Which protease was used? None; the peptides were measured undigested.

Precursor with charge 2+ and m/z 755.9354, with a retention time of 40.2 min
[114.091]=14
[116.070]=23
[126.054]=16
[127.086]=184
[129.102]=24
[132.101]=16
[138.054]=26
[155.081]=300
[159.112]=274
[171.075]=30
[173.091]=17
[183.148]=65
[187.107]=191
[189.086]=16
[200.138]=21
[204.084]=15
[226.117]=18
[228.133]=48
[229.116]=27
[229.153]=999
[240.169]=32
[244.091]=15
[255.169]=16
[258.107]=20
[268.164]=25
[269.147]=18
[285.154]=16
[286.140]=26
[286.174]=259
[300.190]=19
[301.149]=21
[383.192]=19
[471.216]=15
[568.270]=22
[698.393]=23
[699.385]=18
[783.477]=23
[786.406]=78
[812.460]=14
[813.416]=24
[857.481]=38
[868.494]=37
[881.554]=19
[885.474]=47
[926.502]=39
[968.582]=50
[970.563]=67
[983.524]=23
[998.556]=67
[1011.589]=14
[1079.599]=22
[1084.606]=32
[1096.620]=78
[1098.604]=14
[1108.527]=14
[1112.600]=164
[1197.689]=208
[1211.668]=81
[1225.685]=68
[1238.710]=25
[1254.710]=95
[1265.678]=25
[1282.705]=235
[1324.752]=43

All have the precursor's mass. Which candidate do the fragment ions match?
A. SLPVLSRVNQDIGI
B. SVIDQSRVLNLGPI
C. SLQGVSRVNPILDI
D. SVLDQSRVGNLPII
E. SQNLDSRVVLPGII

B - SVIDQSRVLNLGPI. Matched b and y ions by option: 1 for A, 15 for B, 1 for C, 9 for D and 2 for E.

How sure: 99%
Ions assigned: 114.091 = y1-H2O | 127.086 = GP-CO internal | 132.101 = y1 | 155.081 = GP internal | 159.112 = a2 | 187.107 = b2 | 200.138 = LN-CO internal | 228.133 = LN internal | 229.116 = ID internal | 229.153 = y2 | 244.091 = DQ internal | 268.164 = y3-H2O | 285.154 = NLG internal | 286.174 = y3 | 300.190 = b3 | 786.406 = b7 | 857.481 = a8 | 881.554 = y8 | 885.474 = b8 | 968.582 = y9 | 970.563 = a9 | 998.556 = b9 | 1084.606 = a10 | 1112.600 = b10 | 1197.689 = a11 | 1211.668 = y11 | 1225.685 = b11 | 1254.710 = a12 | 1265.678 = b12-NH3 | 1282.705 = b12 | 1324.752 = y12